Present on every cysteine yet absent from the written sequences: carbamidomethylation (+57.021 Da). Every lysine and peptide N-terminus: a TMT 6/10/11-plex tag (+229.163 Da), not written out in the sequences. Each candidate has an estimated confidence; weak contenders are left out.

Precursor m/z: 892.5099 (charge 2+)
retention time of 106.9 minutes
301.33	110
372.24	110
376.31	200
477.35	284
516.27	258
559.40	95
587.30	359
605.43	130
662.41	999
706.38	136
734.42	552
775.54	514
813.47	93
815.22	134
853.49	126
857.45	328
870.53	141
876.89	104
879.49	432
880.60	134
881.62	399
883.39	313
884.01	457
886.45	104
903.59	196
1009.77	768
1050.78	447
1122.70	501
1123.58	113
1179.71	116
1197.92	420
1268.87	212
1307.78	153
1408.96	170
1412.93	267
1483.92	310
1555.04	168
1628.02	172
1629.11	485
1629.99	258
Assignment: AAGSAFFQIGQTK, probability 0.99
Modifications: only the fixed ones | Molecular formula: C76[13C]8H132N18[15N]2O22 | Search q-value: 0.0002 | Source protein: Exosome complex uclease (PAPYR_3478, A0ABQ8UMN3) | Residues: 36-48 | Precursor neutral mass: 1783.005 Da
Fragment annotation:
m/z 376.31: y1
m/z 477.35: y2
m/z 605.43: y3
m/z 662.41: y4
m/z 775.54: y5
m/z 903.59: y6
m/z 1050.78: y7
m/z 1197.92: y8
m/z 1268.87: y9
m/z 1412.93: y11
m/z 1483.92: y12
m/z 301.33: b1
m/z 372.24: b2
m/z 516.27: b4
m/z 587.30: b5
m/z 734.42: b6
m/z 881.62: b7
m/z 1009.77: b8
m/z 1122.70: b9
m/z 1179.71: b10
m/z 1307.78: b11
m/z 1408.96: b12
m/z 559.40: a5
m/z 853.49: a7
m/z 883.39: precursor-H2O^2
m/z 1123.58: b9 M+1

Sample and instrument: The sample is from Paratrimastix pyriformis. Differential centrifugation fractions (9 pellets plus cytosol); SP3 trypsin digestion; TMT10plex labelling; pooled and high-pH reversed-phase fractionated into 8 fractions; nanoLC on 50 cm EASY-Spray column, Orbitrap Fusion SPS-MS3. Experimental condition: material: cells; tmt channels: differential centrifugation subcellular fractions (LOPIT). Protease used: trypsin. Data were collected with CID fragmentation on Orbitrap Fusion. Low-resolution MS/MS; allow 0.5 m/z on fragment masses.